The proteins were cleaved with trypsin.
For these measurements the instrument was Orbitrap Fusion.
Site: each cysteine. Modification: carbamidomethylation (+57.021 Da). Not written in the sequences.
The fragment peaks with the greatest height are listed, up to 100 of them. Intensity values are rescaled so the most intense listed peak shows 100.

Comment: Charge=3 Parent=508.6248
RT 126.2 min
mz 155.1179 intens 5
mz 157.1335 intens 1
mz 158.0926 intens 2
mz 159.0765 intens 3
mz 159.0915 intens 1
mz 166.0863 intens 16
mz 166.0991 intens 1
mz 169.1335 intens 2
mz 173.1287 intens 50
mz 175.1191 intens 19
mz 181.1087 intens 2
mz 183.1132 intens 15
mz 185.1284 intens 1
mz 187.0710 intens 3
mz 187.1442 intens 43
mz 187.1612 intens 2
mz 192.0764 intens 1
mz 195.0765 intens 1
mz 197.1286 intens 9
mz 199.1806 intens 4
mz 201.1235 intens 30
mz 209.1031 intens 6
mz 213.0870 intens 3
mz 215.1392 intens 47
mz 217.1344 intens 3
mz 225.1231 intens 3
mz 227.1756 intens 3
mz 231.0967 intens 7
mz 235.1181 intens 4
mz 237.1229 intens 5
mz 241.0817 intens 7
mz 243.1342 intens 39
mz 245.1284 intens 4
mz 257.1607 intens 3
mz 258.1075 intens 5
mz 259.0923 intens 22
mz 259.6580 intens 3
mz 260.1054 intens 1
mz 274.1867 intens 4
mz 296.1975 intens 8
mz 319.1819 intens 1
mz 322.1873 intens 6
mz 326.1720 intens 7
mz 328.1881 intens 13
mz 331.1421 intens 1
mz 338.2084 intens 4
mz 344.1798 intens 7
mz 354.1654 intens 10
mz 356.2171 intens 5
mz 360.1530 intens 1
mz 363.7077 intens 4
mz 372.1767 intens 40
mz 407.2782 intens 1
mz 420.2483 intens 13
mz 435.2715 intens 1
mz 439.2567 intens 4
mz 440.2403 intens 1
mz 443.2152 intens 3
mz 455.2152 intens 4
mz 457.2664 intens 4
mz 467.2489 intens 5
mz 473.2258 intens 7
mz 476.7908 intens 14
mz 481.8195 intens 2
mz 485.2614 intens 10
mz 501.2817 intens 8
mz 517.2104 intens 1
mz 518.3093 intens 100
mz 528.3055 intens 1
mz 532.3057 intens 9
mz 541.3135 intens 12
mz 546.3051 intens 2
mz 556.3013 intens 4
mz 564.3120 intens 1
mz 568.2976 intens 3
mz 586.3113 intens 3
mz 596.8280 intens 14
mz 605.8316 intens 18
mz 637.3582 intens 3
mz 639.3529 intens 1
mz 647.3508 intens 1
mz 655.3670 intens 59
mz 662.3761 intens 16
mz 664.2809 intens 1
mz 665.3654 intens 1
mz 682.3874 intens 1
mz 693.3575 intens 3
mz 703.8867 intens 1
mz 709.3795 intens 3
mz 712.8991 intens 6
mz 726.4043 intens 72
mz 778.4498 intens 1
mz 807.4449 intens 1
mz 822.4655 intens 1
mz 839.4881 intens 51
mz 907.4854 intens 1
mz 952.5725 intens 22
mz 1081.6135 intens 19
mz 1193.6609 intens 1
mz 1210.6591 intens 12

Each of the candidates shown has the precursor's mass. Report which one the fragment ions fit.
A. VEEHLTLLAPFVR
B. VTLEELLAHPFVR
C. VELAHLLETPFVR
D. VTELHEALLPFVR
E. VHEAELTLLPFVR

B - VTLEELLAHPFVR. How many b and y ions match? 5 for A, 19 for B, 5 for C, 9 for D and 5 for E.

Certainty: 99%
Fragment ions:
157.1335  internal LA-CO
158.0926  y(1)-NH3
173.1287  a(2)
175.1191  y(1)
181.1087  internal AH-CO
183.1132  b(2)-H2O
185.1284  internal LA
187.1442  internal TL-CO
197.1286  internal TL-H2O
199.1806  internal LL-CO
201.1235  b(2)
209.1031  internal AH
215.1392  internal TL
217.1344  internal PF-CO
225.1231  internal LE-H2O
227.1756  internal LL
231.0967  internal EE-CO
235.1181  internal HP
241.0817  internal EE-H2O
243.1342  internal LE
245.1284  internal PF
257.1607  y(2)-NH3
259.0923  internal EE
259.6580  y(4) 2+
274.1867  y(2)
296.1975  b(3)-H2O
322.1873  internal LAH
326.1720  internal TLE-H2O
328.1881  y(5) 2+
338.2084  internal ELL-H2O
344.1798  internal TLE
354.1654  internal LEE-H2O
356.2171  internal ELL
363.7077  y(6) 2+
372.1767  internal LEE
420.2483  y(7) 2+
435.2715  internal LLAH
473.2258  internal TLEE
476.7908  y(8) 2+
485.2614  internal LEEL
501.2817  y(4)-NH3
518.3093  y(4)
532.3057  y(9)-H2O 2+
541.3135  y(9) 2+
596.8280  y(10)-H2O 2+
605.8316  y(10) 2+
655.3670  y(5)
662.3761  y(11) 2+
703.8867  y(12)-H2O 2+
709.3795  y(6)-NH3
712.8991  y(12) 2+
726.4043  y(6)
822.4655  y(7)-NH3
839.4881  y(7)
952.5725  y(8)
1081.6135  y(9)
1210.6591  y(10)